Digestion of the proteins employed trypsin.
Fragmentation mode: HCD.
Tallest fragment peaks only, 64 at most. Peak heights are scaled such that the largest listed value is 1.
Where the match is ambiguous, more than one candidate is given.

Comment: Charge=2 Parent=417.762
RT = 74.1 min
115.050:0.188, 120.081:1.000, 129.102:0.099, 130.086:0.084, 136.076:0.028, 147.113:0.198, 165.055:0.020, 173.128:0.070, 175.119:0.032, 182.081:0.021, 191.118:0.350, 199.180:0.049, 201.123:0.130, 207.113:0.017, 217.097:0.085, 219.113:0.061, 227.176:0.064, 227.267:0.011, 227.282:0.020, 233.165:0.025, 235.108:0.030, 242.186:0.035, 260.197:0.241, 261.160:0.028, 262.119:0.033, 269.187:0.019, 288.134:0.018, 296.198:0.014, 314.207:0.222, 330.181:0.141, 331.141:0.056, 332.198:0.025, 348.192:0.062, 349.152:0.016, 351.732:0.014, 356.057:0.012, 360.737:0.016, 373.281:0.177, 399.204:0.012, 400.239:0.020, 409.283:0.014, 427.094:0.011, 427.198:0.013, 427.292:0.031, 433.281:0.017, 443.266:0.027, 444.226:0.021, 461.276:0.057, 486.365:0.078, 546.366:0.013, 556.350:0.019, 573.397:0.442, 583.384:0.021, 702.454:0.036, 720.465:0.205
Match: (carb)-AFSILLK
Conf.: 80%
Observed mass: 833.509 Da
Ion assignments:
  120.081 imm(F)
  573.397 y5
  260.197 y2
  314.207 internal SIL
  720.465 y6
  147.113 y1
  115.050 b1
  373.281 y3
  330.181 internal FSI-H2O
  201.123 internal SI
  129.102 y1-H2O
  217.097 internal FS-H2O
  130.086 y1-NH3
  486.365 y4
  173.128 internal SI-CO
  227.176 internal IL
  348.192 internal FSI
  461.276 internal FSIL
  331.141 b3-H2O
  199.180 internal IL-CO
  702.454 y6-H2O
  242.186 y2-H2O
  262.119 b2
  427.292 internal SILL
  235.108 internal FS
  444.226 b4-H2O
  207.113 internal FS-CO
  349.152 b3
  360.737 y6++
  296.198 internal SIL-H2O
  351.732 y6-H2O++